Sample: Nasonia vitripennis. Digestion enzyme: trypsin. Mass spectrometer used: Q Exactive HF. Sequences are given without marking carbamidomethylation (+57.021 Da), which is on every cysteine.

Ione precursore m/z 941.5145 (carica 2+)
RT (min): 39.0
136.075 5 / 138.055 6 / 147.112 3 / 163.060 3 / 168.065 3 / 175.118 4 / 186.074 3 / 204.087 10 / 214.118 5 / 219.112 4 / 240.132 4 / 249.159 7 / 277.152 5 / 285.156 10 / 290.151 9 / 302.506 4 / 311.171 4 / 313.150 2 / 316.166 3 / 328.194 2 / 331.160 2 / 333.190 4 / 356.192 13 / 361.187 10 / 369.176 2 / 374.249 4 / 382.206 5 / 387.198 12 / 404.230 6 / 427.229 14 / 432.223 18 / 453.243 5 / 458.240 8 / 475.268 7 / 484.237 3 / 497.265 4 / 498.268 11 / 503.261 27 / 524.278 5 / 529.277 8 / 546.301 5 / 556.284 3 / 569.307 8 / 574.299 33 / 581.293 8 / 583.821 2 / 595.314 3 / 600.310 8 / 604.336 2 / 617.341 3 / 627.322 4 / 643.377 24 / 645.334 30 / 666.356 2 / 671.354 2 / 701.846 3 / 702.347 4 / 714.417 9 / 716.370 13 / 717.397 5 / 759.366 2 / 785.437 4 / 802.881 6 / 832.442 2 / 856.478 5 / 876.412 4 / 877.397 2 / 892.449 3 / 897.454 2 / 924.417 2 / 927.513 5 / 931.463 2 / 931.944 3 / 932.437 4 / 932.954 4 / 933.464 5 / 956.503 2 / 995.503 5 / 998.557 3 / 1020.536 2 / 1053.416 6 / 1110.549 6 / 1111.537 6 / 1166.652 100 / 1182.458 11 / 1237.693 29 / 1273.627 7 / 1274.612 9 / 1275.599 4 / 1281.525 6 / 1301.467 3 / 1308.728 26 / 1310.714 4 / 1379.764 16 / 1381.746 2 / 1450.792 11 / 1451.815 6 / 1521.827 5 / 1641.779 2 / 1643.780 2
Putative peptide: FAAAAAAAAPAAAAAAPAAEKK (very high, 99%)
Modified residues: none
Formula: C84H136N24O25
Bond coverage: 15 of 21
Neutral mass: 1881.014 Da
Annotation: 1166.652: y13, 574.299: b7, 645.334: b8, 1237.693: y14, 503.261: b6, 1308.728: y15, 643.377: y6, 432.223: b5, 1379.764: y16, 716.370: b9, 1450.792: y17, 361.187: b4, 285.156: internal AAAA, 714.417: y7, 290.151: b3, 475.268: a6, 404.230: a5, 546.301: a7, 1521.827: y18, 717.397: y17-17^2, 453.243: internal PAAAAA, 856.478: y9, 214.118: internal AAA, 927.513: y10, 382.206: internal PAAAA, 311.171: internal AAAP, 240.132: internal AAP, 219.112: b2, 785.437: y8, 333.190: a4, 627.322: b8-18, 147.112: y1, 556.284: b7-18, 998.557: y11, 617.341: a8, 583.821: y13^2, 369.176: internal PAAE